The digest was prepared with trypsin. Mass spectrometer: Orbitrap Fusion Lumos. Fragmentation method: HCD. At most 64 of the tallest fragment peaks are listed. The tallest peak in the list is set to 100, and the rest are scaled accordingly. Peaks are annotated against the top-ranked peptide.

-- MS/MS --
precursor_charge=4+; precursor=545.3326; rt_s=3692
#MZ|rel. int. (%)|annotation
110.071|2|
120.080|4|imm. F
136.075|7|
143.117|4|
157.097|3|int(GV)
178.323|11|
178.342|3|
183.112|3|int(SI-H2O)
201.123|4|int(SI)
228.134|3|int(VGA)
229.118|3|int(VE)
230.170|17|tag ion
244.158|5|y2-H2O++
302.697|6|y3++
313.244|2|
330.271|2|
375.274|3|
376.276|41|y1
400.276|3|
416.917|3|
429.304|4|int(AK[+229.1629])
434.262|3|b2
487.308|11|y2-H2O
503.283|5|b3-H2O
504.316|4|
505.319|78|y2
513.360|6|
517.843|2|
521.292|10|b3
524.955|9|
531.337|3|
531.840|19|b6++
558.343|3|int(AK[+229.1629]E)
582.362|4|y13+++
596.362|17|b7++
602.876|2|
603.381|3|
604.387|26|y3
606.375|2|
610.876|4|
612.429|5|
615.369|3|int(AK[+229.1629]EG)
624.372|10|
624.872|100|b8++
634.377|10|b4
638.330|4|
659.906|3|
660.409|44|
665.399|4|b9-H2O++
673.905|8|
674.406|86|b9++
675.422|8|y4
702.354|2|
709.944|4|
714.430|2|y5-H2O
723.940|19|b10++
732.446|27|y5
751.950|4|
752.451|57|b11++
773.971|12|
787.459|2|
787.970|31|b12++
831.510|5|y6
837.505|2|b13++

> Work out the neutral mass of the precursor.
A neutral mass of 2177.301 Da follows from (m/z − 1.00728) × 4.

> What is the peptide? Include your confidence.
[+229.1629]-GFSIAK[+229.1629]EGVVGAVEK[+229.1629]
Match confidence: confident

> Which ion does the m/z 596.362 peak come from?
m/z 596.362 is identified as b7++, representing the first 7 residues (GFSIAKE), charge 2+.

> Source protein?
Gamma-synuclein (SNCG, O76070), residues 7 to 21.